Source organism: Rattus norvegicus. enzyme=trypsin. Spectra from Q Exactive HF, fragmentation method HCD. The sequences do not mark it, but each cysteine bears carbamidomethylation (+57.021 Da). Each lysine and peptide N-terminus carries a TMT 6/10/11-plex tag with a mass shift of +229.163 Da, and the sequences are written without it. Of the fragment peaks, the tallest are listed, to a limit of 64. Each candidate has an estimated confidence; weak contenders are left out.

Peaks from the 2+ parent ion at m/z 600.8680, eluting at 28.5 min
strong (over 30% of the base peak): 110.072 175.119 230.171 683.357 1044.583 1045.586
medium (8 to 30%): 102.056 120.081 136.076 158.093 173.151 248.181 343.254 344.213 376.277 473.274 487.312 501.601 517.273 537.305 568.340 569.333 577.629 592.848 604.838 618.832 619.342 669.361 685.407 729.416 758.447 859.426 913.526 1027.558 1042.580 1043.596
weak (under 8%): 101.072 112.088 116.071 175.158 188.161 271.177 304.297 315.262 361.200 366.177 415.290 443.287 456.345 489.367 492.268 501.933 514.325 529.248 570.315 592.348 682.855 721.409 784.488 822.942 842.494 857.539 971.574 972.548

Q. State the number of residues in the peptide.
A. 9 residues.

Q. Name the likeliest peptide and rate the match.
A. NVASQLAIR
Assignment confidence: very high, 98%
Other contenders: none in contention

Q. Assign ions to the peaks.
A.
- 175.119: y1
- 758.447: y7
- 344.213: b1
- 443.287: b2
- 514.325: b3
- 729.416: b5
- 842.494: b6
- 913.526: b7
- 158.093: y1-NH3
- 271.177: y2-NH3
- 415.290: a2
- 592.348: precursor-NH3++
- 101.072: imm Q
- 112.088: imm R-NH3
- 230.171: intact tag
Likely co-fragmented peptide: ILNDVQDR [z=2] - y4 517.273, b4 685.407, y7 859.426, b7 1027.558